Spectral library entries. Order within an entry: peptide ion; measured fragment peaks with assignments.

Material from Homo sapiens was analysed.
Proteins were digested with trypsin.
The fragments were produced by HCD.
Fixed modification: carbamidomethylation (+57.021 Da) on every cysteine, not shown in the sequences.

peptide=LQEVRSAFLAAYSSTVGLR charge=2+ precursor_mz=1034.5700
m=768.431 i=100
m=849.473 i=89 y(16)(2+)
m=173.129 i=54
m=1139.529 i=47
m=1025.558 i=43 precursor-H2O(2+)
m=175.120 i=36 y(1)
m=1013.055 i=35
m=869.436 i=26
m=1542.772 i=25
m=201.124 i=24
m=1442.766 i=24 y(14)
m=1024.553 i=24 y(10)
m=251.104 i=24
m=1541.773 i=22
m=1139.019 i=20
m=1012.551 i=19
m=1138.535 i=19
m=887.420 i=16
m=1341.655 i=15
m=542.259 i=15
m=310.176 i=15
m=800.407 i=14
m=1895.023 i=13
m=870.428 i=13
m=1019.566 i=13
m=136.077 i=13 imm(Y)
m=626.366 i=13 b(5)
m=1285.720 i=12
m=459.261 i=8
m=953.510 i=8 y(9)
m=1523.769 i=8 b(14)
m=444.296 i=8 y(4)
m=1017.560 i=7
m=1137.653 i=7
m=360.153 i=7
m=1893.991 i=7 b(18)
m=570.331 i=7
m=719.400 i=7 y(7)
m=147.113 i=6
m=1006.533 i=6 y(10)-H2O
m=1284.696 i=6 y(12)
m=1355.740 i=6 y(13)
m=1053.542 i=6
m=120.081 i=6 imm(F)
m=984.517 i=6
m=371.194 i=5 b(3)
m=242.150 i=5 b(2)
m=1196.571 i=5
m=328.200 i=5 y(3)-NH3
m=423.261 i=5
m=1005.054 i=5
m=274.186 i=5
m=158.093 i=5 y(1)-NH3
m=1180.527 i=5
m=272.170 i=5
m=560.264 i=5
m=839.415 i=5
m=447.188 i=5
m=791.370 i=5
m=288.154 i=5 internal-STV
m=346.177 i=5
m=950.226 i=5
m=908.357 i=5
m=357.181 i=4 internal-QEV
m=431.264 i=4
m=1007.018 i=4
m=750.421 i=4
m=471.217 i=4
m=289.115 i=4
m=673.352 i=4
m=543.250 i=4
m=454.192 i=4
m=557.198 i=4
m=473.236 i=4
m=279.099 i=4
m=682.366 i=4
m=424.256 i=4
m=382.107 i=3
m=130.087 i=3
m=114.884 i=3
m=419.233 i=3 internal-SAFL
m=129.103 i=3
m=112.088 i=3 imm(R-NH3)
m=159.093 i=2
m=147.908 i=2
m=163.643 i=2
m=130.098 i=2
m=131.118 i=2
m=121.954 i=2
Chance of being right: 99%